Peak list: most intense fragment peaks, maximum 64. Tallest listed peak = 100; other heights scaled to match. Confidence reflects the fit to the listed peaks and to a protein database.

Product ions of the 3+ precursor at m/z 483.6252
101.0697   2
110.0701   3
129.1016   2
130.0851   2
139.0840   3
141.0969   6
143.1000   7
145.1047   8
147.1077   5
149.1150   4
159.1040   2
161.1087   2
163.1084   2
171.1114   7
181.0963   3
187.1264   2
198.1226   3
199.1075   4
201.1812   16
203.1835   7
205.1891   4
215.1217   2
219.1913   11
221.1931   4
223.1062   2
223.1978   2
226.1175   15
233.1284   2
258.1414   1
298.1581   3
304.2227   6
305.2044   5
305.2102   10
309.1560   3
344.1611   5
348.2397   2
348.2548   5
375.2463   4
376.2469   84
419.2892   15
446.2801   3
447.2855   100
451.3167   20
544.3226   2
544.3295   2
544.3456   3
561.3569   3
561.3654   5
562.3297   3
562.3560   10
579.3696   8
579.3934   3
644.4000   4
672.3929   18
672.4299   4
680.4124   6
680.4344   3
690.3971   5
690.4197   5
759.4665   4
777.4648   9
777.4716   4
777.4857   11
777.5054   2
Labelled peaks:
- 101.0697: Q immonium
- 171.1114: int. PT-28
- 181.0963: int. PT-18
- 198.1226: int. PQ-28
- 199.1075: int. PT
- 226.1175: int. PQ
- 305.2102: whole tag
- 348.2548: a1
- 376.2469: b1
- 419.2892: a2
- 447.2855: b2
- 451.3167: y1
- 544.3456: b3
- 561.3654: y2-18
- 562.3560: y2-17
- 579.3696: y2
- 644.4000: a4
- 672.3929: b4
- 680.4124: y3
- 759.4665: y4-18
- 777.4716: y4
Match: (itraq8)-AAPQPTQK(itraq8)
Certainty: secure, 99%
Lower-ranked matches: none
Modifications: an iTRAQ 8-plex tag on the N-terminus and an iTRAQ 8-plex tag on K8 | Formula: C50[13C]14H109N17[15N]2O18 | Calculated monoisotopic mass: 1447.8608 Da | Backbone bonds with an ion: 7 of 7 | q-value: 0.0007 | Order not shown by the fragments: none

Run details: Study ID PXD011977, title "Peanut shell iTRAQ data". The specimen is from Arachis hypogaea. Experimental condition: run type: fraction series; material: shell; extract: high-pH reversed-phase peptide fraction; itraq channels: mixed treatment conditions. The digest was prepared with trypsin. The spectra were recorded on TripleTOF 5600.